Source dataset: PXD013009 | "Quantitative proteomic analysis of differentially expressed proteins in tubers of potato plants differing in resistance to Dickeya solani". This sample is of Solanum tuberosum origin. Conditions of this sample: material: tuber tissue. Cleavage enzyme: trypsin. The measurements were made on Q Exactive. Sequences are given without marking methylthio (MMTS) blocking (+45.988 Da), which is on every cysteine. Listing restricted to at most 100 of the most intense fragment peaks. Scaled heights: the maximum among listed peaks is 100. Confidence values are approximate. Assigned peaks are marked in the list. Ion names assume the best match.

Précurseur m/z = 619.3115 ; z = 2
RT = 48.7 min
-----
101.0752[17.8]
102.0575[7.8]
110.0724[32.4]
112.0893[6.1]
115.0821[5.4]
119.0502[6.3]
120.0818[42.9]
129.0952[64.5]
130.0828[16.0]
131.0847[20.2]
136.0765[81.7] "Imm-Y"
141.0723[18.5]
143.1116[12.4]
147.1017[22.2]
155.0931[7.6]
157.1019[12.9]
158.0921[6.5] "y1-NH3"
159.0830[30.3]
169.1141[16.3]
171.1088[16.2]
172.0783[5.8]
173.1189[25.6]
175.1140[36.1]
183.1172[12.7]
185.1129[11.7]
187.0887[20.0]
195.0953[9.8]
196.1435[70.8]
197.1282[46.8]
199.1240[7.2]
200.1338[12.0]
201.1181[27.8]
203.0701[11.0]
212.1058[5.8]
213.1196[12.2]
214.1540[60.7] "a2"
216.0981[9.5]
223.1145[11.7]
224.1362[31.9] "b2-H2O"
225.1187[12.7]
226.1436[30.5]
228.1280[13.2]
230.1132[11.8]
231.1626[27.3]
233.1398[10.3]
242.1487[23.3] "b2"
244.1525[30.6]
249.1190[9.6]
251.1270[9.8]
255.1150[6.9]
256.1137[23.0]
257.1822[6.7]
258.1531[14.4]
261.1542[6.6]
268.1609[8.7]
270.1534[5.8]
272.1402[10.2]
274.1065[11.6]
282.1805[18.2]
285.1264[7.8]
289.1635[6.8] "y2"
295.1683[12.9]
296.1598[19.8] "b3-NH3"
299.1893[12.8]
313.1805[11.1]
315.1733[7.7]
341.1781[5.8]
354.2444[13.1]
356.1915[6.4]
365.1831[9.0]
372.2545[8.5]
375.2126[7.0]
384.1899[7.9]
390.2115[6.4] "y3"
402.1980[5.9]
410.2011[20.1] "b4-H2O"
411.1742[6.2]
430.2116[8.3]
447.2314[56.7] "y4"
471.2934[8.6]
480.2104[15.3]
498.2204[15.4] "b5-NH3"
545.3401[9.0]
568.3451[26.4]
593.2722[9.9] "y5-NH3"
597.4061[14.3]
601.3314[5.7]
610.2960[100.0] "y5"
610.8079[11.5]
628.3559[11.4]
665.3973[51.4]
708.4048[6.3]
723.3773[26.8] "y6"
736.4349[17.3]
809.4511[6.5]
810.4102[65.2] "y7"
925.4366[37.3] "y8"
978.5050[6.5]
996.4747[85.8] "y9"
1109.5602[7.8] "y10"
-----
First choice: QLADSLYGTNR (confidence 0.99)
PTMs: none; Chemical formula: C52H84N16O19; Calculated monoisotopic mass: 1236.6099 Da; Share of listed intensity explained: 34%; Cleavages seen: 9 of 10